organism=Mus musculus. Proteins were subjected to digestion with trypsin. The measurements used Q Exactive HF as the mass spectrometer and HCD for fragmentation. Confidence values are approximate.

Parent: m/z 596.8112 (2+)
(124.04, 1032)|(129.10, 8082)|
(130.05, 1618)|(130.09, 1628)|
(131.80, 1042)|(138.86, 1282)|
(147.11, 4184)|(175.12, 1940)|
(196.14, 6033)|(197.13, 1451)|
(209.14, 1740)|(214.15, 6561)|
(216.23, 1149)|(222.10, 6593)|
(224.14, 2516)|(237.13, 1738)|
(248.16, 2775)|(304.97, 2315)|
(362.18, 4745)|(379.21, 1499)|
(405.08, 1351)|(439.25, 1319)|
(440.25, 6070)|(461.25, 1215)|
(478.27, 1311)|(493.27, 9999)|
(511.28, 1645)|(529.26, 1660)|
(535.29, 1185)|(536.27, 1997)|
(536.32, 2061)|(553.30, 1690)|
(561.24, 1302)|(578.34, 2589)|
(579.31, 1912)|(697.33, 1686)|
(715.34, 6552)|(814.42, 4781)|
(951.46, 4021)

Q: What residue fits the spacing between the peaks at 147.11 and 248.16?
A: The two peaks differ by 101.05; this matches threonine (T), residue mass 101.05.

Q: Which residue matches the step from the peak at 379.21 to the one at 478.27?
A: The residue mass of valine (V) is 99.07, which matches the gap of 99.06.

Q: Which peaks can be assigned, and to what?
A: y1 +K at 147.11; y2 +T at 248.16; y5 +SGH at 529.26; y6 +W at 715.34; y7 +V at 814.42; y8 +H at 951.46; b3 +QIH at 379.21; b4 +V at 478.27; y1-H2O at 129.10; y1-NH3 at 130.09; y6-H2O at 697.33; b2-H2O at 224.14; b3-NH3 at 362.18; b4-NH3 at 461.25; a2 at 214.15

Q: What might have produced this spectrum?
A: QIHVWSGHTK - high

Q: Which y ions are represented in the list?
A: y1, y2, y5, y6, y7 and y8.